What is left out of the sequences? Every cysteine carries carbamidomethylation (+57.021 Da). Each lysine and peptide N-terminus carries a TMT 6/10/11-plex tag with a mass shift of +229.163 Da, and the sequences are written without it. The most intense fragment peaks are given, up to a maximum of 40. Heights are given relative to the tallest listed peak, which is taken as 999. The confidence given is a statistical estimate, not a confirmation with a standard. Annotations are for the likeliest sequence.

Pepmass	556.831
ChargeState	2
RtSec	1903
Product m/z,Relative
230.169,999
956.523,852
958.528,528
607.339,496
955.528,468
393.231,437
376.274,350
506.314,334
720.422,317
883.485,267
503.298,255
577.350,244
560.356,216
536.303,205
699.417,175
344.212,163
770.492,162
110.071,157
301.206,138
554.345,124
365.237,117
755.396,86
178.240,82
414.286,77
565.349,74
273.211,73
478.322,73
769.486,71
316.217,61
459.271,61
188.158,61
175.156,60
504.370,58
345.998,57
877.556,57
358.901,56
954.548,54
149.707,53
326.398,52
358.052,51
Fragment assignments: 607.339 y5 | 720.422 y6 | 393.231 b1 | 506.314 b2 | 365.237 a1 | 478.322 a2 | 230.169 whole tag
Putative peptide: YLQSLLF
Match confidence: 0.25
Other possibilities: YLQSIIF, 0.25; YIQSLLF, 0.25
Leucine and isoleucine cannot be told apart here.

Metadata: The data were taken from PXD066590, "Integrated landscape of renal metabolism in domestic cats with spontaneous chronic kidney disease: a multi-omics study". Sample from Felis catus. Recorded for this sample: material: kidney medulla. Digestion: trypsin. Instrument | Orbitrap Fusion Lumos.